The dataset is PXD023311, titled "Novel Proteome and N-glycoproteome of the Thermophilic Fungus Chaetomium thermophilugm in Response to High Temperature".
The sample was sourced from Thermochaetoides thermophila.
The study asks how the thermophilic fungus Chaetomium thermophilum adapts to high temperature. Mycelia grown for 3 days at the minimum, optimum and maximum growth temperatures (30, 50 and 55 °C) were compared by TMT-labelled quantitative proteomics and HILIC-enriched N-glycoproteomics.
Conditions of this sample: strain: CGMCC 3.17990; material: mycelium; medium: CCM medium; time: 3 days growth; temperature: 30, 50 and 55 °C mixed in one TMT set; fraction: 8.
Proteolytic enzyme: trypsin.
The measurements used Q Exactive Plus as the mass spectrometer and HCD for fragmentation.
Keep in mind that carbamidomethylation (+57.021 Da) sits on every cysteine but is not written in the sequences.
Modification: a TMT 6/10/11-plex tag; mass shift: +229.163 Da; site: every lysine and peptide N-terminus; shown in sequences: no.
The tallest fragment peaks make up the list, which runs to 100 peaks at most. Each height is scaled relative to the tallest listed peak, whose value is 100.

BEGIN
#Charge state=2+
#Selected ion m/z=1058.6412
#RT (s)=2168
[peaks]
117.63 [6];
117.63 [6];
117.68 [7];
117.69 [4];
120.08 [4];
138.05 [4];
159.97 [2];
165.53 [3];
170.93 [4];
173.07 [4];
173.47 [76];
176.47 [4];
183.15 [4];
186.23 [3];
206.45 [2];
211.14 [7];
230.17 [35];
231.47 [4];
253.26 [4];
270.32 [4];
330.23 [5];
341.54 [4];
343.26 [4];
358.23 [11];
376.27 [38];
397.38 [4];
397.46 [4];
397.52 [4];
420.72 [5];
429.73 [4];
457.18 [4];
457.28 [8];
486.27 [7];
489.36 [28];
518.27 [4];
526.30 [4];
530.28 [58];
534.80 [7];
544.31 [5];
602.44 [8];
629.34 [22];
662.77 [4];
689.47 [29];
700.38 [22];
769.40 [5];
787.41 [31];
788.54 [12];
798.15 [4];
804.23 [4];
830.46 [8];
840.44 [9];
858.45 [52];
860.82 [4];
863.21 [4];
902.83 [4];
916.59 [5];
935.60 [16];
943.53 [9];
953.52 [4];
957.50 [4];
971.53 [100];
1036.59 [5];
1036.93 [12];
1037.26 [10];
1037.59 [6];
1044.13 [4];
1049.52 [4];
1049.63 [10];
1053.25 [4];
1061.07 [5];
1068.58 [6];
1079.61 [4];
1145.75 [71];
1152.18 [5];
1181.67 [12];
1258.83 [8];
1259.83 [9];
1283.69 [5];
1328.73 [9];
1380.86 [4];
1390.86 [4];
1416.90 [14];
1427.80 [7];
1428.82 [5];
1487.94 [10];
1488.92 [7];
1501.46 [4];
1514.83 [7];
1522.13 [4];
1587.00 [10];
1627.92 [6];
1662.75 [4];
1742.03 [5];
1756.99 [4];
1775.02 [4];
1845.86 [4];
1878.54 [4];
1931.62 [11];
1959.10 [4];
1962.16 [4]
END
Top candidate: QGDVASALPIFVSILK
ID confidence: 99%
Molecular formula: C93[13C]8H168N20[15N]2O26 | Mass error: -1.5 ppm | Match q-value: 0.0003 | Protein's organism: Chaetomium thermophilum | Precursor neutral mass: 2115.268 Da
What each peak is: {"imm. F": 120.08, "int(LP-28)": 183.15, "int(LP)": 211.14, "tag ion": 230.17, "a1": 330.23, "b1": 358.23, "y1": 376.27, "int(PIFV)": 457.28, "y2": 489.36, "b3": 530.28, "int(PIFVS)": 544.31, "y3": 602.44, "b4": 629.34, "y4": 689.47, "b5": 700.38, "b6-18": 769.40, "b6": 787.41, "y5": 788.54, "a7": 830.46, "b7-18": 840.44, "b7": 858.45, "y6": 935.60, "a8": 943.53, "b8-18": 953.52, "b8": 971.53, "p-18^2": 1049.63, "b9": 1068.58, "y8": 1145.75, "b10": 1181.67, "y9": 1258.83, "y9 13C": 1259.83, "b11": 1328.73, "y11": 1416.90, "b12": 1427.80, "y12": 1487.94, "b13": 1514.83, "y13": 1587.00, "b14": 1627.92, "y15-17": 1742.03}